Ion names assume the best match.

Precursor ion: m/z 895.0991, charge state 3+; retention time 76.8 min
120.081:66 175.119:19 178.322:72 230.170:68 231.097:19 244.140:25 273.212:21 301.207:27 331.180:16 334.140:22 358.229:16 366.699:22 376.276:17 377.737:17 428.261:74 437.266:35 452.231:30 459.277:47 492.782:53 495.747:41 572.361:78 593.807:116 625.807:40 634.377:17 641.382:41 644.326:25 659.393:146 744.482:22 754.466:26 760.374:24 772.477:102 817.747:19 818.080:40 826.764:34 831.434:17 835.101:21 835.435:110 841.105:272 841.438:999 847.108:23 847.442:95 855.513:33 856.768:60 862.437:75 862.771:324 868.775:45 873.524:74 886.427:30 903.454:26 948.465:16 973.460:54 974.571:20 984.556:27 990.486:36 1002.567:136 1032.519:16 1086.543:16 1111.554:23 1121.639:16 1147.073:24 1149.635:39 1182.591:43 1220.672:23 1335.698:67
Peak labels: 175.12 is y1 +R; 301.21 is b1 +(tmt)-A; 358.23 is b2 +G; 459.28 is b3 +T; 572.36 is b4 +L; 659.39 is b5 +S; 772.48 is b6 +I; 873.52 is b7 +T; 1002.57 is b8 +E; 1149.64 is b9 +F; 1220.67 is b10 +A; 1335.70 is b11 +D; 244.14 is y2-H3PO4; 331.18 is y6-H3PO4++; 366.70 is y7-H3PO4++; 903.45 is y9-H3PO4; 452.23 is y9-H3PO4++; 990.49 is y10-H3PO4; 495.75 is y10-H3PO4++; 625.81 is y12-H3PO4++; 641.38 is b5-H2O; 754.47 is b6-H2O; 855.51 is b7-H2O; 984.56 is b8-H2O; 273.21 is a1; 744.48 is a6; 974.57 is a8; 1121.64 is a9; 862.44 is precursor-H3PO4+++; 334.14 is int FAD; 120.08 is Imm-F; 230.17 is intact tag
Best candidate: (tmt)-AGTLSITEFADM(ox)LSGNAGGFRS(ph)R (0.99)
Mods: a TMT 6/10/11-plex tag on the N-terminus, oxidation on M12 and phosphorylation on S22; Explained intensity: 34%; Cleavages seen: 12 of 22; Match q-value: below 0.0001; Taxon: Mus musculus; Residues the ladder does not order: M12-S22

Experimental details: Species sampled: Mus musculus. Experimental condition: strain: C57BL/6J; material: quadriceps muscle; extract: TiO2 phosphopeptide enrichment (acetyl-lysine flow-through); sex: male; mixed groups: young, aged, aged + Corylin, pooled reference. The protease used was trypsin. Data acquired on Orbitrap Fusion Lumos.